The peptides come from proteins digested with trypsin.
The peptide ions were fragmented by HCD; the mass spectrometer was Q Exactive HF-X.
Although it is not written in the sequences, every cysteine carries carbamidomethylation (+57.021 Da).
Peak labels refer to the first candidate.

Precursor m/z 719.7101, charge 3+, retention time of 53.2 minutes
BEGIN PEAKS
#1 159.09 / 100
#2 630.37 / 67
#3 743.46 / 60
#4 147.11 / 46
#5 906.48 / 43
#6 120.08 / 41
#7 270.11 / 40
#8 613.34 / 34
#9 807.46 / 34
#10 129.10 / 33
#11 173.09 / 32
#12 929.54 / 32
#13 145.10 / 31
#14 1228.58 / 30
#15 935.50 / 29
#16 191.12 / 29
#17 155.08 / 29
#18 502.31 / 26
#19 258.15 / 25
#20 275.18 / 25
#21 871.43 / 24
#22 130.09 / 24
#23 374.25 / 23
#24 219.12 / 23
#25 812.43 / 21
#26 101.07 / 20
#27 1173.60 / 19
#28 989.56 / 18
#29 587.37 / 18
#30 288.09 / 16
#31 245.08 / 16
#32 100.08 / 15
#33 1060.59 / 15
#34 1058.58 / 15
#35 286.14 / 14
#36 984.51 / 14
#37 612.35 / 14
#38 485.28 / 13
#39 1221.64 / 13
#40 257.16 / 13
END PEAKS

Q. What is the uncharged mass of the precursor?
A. (m/z − 1.00728) × 3 = 2156.108 Da.

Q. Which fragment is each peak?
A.
y1: 147.11
y2: 275.18
y3: 374.25
y4: 502.31
y5: 630.37
y7: 929.54
y8: 1058.58
y9: 1173.60
y15^2: 935.50
b2: 173.09
b8: 871.43
b9: 984.51
b11: 1228.58
y1-H2O: 129.10
y1-NH3: 130.09
y2-NH3: 258.15
y4-NH3: 485.28
y5-NH3: 613.34
b2-H2O: 155.08
b3-H2O: 270.11
a2: 145.10
int DE: 245.08
imm(Q): 101.07
imm(W): 159.09

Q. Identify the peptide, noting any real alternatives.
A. ATDPTKEQIDEWIQQVQK
Estimated probability: 0.99

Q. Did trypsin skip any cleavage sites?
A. 1, namely after K6.

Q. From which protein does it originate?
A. RNA polymerase sigma factor SigB (sigB, A0A1D2KBV1, Brochothrix thermosphacta), residues 7 to 24.

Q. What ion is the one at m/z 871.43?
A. The ion at m/z 871.43 is b8, corresponding to the first 8 residues (ATDPTKEQ), charge 1+.